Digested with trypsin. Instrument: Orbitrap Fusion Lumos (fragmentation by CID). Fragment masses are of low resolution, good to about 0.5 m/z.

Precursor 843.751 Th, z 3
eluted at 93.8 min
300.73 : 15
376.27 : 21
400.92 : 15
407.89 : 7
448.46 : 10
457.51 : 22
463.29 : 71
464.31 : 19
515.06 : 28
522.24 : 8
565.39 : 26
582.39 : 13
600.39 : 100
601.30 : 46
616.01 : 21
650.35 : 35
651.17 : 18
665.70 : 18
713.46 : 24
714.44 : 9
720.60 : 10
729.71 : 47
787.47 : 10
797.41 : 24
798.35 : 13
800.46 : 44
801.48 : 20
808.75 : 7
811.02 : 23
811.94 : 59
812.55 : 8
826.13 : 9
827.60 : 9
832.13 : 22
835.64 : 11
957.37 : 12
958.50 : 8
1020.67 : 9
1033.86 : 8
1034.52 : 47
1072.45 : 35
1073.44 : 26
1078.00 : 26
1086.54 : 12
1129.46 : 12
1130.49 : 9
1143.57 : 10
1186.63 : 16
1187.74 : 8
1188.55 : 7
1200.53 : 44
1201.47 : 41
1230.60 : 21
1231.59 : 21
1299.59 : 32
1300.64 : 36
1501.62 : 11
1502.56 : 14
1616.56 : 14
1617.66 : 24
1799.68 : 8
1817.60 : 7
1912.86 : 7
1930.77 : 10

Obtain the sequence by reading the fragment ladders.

The precursor at m/z 843.751 with charge 3+ has a neutral mass of 2528.231 Da.

y series | from C-terminus | start H2O + H+ (19.018):
y1 376.27: +357.25 = K(+229.16)
y2 463.29: +87.02 = S
y3 600.39: +137.10 = H
y4 713.46: +113.07 = L/I
y5 800.46: +87.00 = S
y ion 1143.57: +343.11 = a gap, not read here
y ion 1230.60: +87.03 = S
Gap from the last y ion to MH+: 1298.64 = a gap, not read here

The b ions, taken from the N-terminus, build up from a proton (1.007):
b2 522.24: +521.23 = a gap that fits E + Y, after taking off the terminal +229.16 (order open)
b4 797.41: +275.17 = a gap that fits C(+57.02) + D, or F + Q, or M(+15.99) + Q (order open)
b5 957.37: +159.96 = C(+57.02)
b6 1072.45: +115.08 = D
b7 1129.46: +57.01 = G
b8 1200.53: +71.07 = A
b9 1299.59: +99.06 = V
b11 1501.62: +202.03 = a gap that fits A + M, or D + S, or T + T (order open)
b12 1616.56: +114.94 = D

b 1501.62 plus y 1143.57 differs from the neutral mass plus two protons by 114.94 = D
b 1616.56 plus y 800.46 differs from the neutral mass plus two protons by 113.23 = L/I

Sequence with mass gaps: (521.23 Da)(275.17 Da)C[Carbamidomethyl]DGAVSDDLSLHSK[TMT6plex]. Leu and Ile weigh the same, so both are written L.

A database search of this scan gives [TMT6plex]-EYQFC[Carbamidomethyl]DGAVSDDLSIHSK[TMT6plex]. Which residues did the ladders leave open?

521.23 = [TMT6plex]-EY (calculated 521.269)
275.17 = QF (calculated 275.127)
Whole peptide: calculated 2528.226 Da, measured 2528.231.

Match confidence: 99%
Matched peaks: y1 = 376.27, y2 = 463.29, y3 = 600.39, y3 2+ = 300.73, y4 = 713.46, y5 = 800.46, y5 2+ = 400.92, y6 2+ = 457.51, y7 2+ = 515.06, y8 = 1143.57, y9 = 1230.60, y9 2+ = 616.01, y10 2+ = 665.70, y12 2+ = 729.71, b2 = 522.24, b4 = 797.41, b5 = 957.37, b6 = 1072.45, b7 = 1129.46, b7 2+ = 565.39, b8 = 1200.53, b9 = 1299.59, b11 = 1501.62, b12 = 1616.56, b12 2+ = 808.75, b16 2+ = 1033.86, y3-H2O = 582.39, y12-H2O 2+ = 720.60, b15-NH3 = 1912.86, b3 or b9 2+ = 650.35, y2 M+1 = 464.31, y3 M+1 = 601.30, y4 M+1 = 714.44, b4 M+1 = 798.35, y5 M+1 = 801.48, b5 M+1 = 958.50, b6 M+1 = 1073.44, b7 M+1 = 1130.49, b8 M+1 = 1201.47